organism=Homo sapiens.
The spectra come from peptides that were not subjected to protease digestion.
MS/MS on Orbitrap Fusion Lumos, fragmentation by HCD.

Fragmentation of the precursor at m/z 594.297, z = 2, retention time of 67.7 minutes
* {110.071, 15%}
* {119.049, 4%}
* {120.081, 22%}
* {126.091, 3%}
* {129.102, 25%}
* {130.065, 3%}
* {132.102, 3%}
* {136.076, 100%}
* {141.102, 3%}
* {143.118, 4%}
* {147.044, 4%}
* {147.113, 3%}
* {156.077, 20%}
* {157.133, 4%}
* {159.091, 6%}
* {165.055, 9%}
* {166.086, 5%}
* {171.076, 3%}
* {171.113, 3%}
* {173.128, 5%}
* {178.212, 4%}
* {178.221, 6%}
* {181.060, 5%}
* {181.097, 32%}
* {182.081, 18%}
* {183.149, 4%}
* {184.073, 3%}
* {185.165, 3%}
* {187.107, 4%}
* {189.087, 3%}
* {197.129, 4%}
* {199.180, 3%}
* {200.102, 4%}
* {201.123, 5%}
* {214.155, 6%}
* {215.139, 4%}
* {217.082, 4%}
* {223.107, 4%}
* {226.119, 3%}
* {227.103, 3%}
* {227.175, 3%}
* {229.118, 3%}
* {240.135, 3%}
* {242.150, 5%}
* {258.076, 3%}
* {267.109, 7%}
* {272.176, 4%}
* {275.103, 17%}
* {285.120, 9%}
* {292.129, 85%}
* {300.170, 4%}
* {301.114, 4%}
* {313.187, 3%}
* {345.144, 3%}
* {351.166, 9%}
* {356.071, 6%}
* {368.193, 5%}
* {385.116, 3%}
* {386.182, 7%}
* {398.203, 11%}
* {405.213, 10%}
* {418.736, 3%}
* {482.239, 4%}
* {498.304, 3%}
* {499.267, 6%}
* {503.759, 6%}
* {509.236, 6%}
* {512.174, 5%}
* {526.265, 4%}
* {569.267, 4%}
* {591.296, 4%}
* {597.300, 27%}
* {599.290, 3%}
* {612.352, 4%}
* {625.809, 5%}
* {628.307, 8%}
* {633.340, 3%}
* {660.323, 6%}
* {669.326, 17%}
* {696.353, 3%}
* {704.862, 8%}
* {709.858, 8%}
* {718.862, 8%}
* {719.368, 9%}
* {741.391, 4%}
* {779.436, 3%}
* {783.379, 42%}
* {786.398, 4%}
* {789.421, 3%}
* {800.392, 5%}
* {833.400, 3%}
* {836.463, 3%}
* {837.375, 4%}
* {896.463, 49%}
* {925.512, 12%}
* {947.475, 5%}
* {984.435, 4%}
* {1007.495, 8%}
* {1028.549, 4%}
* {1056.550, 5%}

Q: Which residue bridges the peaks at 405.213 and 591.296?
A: The distance between the peaks is 186.083, which fits the residue mass of tryptophan (W), 186.079.

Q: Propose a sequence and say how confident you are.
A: YQIWAQLEH, confident, 99%

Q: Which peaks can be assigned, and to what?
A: 110.071 H immonium | 136.076 Y immonium | 156.077 y1 | 159.091 W immonium | 200.102 AQ internal | 214.155 QI-28 internal | 242.150 QI internal | 267.109 y2-18 | 272.176 IW-28 internal | 275.103 b2-17 | 285.120 y2 | 292.129 b2 | 300.170 IW internal | 313.187 AQL internal | 386.182 WAQ internal | 398.203 y3 | 405.213 b3 | 499.267 QIWA internal | 503.759 y8-18(2+) | 509.236 y4-17 | 526.265 y4 | 591.296 b4 | 597.300 y5 | 783.379 y6 | 896.463 y7 | 1007.495 y8-17

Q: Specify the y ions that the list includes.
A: y1, y2, y3, y4, y5, y6 and y7.

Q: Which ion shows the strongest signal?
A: The signal at m/z 136.076 corresponds to Y immonium, namely the immonium ion of tyrosine.